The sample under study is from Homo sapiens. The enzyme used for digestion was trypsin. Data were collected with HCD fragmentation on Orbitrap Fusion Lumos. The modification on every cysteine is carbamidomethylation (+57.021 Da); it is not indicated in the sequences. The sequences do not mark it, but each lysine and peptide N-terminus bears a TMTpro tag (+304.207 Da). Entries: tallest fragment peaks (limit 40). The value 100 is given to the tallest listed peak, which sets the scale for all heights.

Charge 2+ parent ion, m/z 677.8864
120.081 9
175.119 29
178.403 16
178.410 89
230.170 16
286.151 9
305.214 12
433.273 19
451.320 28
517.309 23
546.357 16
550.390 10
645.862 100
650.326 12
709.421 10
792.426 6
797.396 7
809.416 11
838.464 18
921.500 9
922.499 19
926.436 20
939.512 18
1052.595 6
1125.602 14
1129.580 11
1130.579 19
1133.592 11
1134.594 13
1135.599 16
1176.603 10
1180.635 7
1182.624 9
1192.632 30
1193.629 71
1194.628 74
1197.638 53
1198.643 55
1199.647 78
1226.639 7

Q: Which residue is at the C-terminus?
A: Arginine (R)

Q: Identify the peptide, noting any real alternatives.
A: QLYETIQR
Confidence: high, 99%

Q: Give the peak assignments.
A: 175.12: y1 | 517.31: y4 | 809.42: y6 | 922.50: y7 | 433.27: b1 | 546.36: b2 | 709.42: b3 | 838.46: b4 | 939.51: b5 | 1052.60: b6 | 286.15: y2-NH3 | 921.50: b5-H2O | 305.21: tag ion

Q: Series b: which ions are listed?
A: b1, b2, b3, b4, b5 and b6.

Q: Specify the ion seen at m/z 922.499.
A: Identity of m/z 922.499: y7 - the last 7 residues (LYETIQR), charge 1+.

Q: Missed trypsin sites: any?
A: Count: 0.

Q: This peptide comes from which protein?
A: Dynactin subunit 2 (DCTN2, Q13561), residues 311 to 318.